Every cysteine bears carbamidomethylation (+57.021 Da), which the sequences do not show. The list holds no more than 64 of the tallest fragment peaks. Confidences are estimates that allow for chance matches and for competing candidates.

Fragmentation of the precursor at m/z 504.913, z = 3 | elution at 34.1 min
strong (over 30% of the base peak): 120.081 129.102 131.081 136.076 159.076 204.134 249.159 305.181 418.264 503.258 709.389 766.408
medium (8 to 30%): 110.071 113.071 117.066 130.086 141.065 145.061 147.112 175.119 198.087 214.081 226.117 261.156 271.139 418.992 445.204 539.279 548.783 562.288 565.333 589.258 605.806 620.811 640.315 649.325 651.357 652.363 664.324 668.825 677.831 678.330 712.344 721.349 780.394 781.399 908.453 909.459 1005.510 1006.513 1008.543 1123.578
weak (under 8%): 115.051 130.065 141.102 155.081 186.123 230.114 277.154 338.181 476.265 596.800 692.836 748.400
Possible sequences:
#1 ASGSSDK(gg)GGSFLTGK (confident)
Modifications: a diglycine remnant of ubiquitin on K7
Chemical formula: C62H101N19O25
Calculated monoisotopic mass: 1511.7216 Da
Intensity explained: 65%
Bonds covered: 14 of 14
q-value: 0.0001
Protein: WD repeat-containing protein 7 (Wdr7, Q920I9)
Protein positions: 723-737
Taxon: Mus musculus
Order taken from the database: none
Peak labels:
115.05,internal GG
117.07,internal SG-CO
120.08,F immonium
129.10,y1-H2O
130.09,y1-NH3
131.08,a2
141.07,b2-H2O
145.06,internal SG
147.11,y1
159.08,b2
186.12,y2-H2O
198.09,b3-H2O
204.13,y2
305.18,y3
418.26,y4
445.20,internal SDK(gg)
562.29,y10++
565.33,y5
596.80,y11-H2O++
605.81,y11++
640.32,y12-H2O++
649.33,y12++
652.36,y6
668.83,y13-H2O++
677.83,y13++
678.33,y13++ iso1
709.39,y7
712.34,y14-H2O++
721.35,y14++
748.40,y8-H2O
766.41,y8
1008.54,y9
1123.58,y10

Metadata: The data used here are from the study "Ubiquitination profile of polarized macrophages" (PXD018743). Sample from Mus musculus. The study profiles protein ubiquitination in mouse macrophages polarized by different stimuli. Macrophages treated with PBS (control), LPS (pro-inflammatory) or IL-4 (alternative stimulation) were subjected to ubiquitin-remnant (K-ε-GG) peptide enrichment and label-free LC-MS/MS, one run per condition. Recorded for this sample: material: macrophages; treatment: vehicle (PBS); extract: K-ε-GG ubiquitin remnant peptide enrichment. Peptides were generated by digestion with trypsin. Instrument used: Q Exactive. Fragmentation used: HCD.